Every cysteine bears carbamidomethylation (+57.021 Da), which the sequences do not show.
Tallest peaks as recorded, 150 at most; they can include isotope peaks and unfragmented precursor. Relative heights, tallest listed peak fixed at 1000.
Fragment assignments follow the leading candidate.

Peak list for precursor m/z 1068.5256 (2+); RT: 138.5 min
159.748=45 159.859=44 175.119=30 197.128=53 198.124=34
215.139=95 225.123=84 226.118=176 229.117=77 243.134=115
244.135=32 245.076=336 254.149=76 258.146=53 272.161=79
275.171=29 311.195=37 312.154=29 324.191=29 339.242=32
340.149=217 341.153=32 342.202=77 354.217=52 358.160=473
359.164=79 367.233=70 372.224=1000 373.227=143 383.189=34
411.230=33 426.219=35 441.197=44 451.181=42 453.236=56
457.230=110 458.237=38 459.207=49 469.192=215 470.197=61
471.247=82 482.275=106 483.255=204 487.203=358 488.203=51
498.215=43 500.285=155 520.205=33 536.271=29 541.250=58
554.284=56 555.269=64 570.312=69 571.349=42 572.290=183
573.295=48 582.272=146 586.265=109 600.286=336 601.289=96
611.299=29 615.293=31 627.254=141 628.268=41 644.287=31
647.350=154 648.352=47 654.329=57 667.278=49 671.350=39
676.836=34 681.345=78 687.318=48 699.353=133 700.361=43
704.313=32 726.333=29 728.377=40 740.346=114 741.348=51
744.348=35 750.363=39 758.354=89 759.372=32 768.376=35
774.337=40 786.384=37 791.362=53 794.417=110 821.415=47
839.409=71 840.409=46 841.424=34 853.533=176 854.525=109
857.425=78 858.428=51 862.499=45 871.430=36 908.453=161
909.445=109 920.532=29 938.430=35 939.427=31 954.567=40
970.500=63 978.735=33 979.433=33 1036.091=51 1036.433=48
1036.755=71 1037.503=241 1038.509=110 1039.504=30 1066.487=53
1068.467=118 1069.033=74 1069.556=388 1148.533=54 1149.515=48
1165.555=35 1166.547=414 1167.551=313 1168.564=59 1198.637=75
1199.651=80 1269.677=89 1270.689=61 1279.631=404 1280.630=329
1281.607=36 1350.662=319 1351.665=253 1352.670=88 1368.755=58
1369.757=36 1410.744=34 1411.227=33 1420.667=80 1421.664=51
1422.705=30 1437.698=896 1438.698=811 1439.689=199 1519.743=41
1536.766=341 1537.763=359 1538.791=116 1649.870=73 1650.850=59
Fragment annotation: 198.124 internal QP-CO, 215.139 a2+, 225.123 b2-H2O+, 226.118 internal QP, 229.117 internal LD, 243.134 b2+, 244.135 b2+ isotope, 245.076 internal DE, 254.149 internal SAI-H2O, 258.146 y2-NH3+, 272.161 internal SAI, 275.171 y2+, 324.191 internal ELV-H2O, 340.149 b3-H2O+, 341.153 b3-H2O+ isotope, 342.202 internal ELV, 358.160 b3+, 359.164 b3+ isotope, 372.224 y3+, 373.227 y3+ isotope, 457.230 internal DELV, 458.237 internal DELV isotope, 459.207 a4+, 469.192 b4-H2O+, 470.197 b4-H2O+ isotope, 471.247 internal LDEL, 482.275 y4-H2O+, 483.255 y4-NH3+, 487.203 b4+, 488.203 b4+ isotope, 500.285 y4+, 520.205 internal EENF, 572.290 a5+, 573.295 a5+ isotope, 582.272 b5-H2O+, 600.286 b5+, 601.289 b5+ isotope, 647.350 y5+, 648.352 y5+ isotope, 681.345 b6-H2O+, 699.353 b6+, 700.361 b6+ isotope, 768.376 b7-H2O+, 786.384 b7+, 794.417 y6+, 839.409 b8-H2O+, 840.409 b8-H2O+ isotope, 857.425 b8+, 858.428 b8+ isotope, 908.453 y7+, 970.500 b9+, 1037.503 y8+, 1038.509 y8+ isotope, 1039.504 y8+ 2nd isotope, 1148.533 y9-H2O+, 1149.515 y9-NH3+, 1166.547 y9+, 1167.551 y9+ isotope, 1168.564 y9+ 2nd isotope, 1279.631 y10+, 1280.630 y10+ isotope, 1350.662 y11+, 1351.665 y11+ isotope, 1352.670 y11+ 2nd isotope, 1420.667 y12-NH3+, 1421.664 y12-NH3+ isotope, 1437.698 y12+, 1438.698 y12+ isotope, 1439.689 y12+ 2nd isotope, 1519.743 y13-NH3+, 1536.766 y13+, 1537.763 y13+ isotope
Possible peptides: {"ELDELVSAIEENFFQPQK": 0.99}
Mods: none
Share of listed intensity explained: 73%
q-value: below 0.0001
Protein match: Phosphoglucomutase-2 (Pgm2, G3IFE7)
Protein positions: 595-612
Protein's organism: Cricetulus griseus

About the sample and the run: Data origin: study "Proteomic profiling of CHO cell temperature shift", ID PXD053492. The sample under study is from Cricetulus griseus. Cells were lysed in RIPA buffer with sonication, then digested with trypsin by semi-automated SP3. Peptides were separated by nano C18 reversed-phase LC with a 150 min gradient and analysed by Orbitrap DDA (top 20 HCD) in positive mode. Sample conditions: strain: CHO-K1 (monoclonal antibody producing); material: cells; medium: SFM-II; treatment: 37 °C (no shift). Cleaved with trypsin. The peptide ions were fragmented by HCD; the mass spectrometer was Orbitrap Eclipse.